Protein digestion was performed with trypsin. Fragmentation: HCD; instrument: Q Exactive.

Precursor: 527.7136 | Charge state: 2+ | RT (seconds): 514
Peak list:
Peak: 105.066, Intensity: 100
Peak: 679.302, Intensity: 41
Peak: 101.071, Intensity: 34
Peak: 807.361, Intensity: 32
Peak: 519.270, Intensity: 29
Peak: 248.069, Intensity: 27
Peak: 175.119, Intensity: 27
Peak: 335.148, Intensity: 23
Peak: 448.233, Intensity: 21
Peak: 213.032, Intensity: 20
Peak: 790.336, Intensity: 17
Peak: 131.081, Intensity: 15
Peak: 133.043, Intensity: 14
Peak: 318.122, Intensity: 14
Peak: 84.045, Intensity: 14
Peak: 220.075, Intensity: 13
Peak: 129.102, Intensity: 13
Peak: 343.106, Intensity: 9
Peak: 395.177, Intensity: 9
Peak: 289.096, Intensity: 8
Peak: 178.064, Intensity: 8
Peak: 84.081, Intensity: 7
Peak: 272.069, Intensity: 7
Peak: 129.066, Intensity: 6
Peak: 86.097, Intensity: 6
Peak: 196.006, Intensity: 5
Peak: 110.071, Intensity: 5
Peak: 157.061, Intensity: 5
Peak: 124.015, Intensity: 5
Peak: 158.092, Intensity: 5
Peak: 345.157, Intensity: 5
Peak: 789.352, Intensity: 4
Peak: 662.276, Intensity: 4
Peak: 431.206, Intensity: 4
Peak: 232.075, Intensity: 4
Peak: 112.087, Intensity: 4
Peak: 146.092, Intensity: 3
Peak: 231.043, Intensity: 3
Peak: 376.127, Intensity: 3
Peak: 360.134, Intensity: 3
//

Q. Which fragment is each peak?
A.
y1 175.12
y2 335.15
y3 448.23
y4 519.27
y5 679.30
y6 807.36
b2 248.07
b3 376.13
y1-NH3 158.09
y2-NH3 318.12
y3-NH3 431.21
y5-NH3 662.28
y6-NH3 790.34
a2 220.08
int(C[+57.0215]A) 232.08
int(C[+57.0215]Q) 289.10
int(C[+57.0215]AL) 345.16
int(QC[+57.0215]A) 360.13
Imm-Q-NH3 84.05
Imm-L/I 86.10
Imm-Q 101.07
Imm-R-NH3 112.09
Imm-C(cam) 133.04

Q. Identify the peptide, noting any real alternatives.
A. {"SC[+57.0215]QC[+57.0215]ALC[+57.0215]R": "confident, 99%"}

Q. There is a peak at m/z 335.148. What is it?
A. Identity of m/z 335.148: y2 - the last 2 residues (CR), charge 1+.

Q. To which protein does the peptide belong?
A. Choriogonadotropin subunit beta variant 1 (CGB1, A6NKQ9), residues 137 to 144 (other genes whose proteins hold it: 3).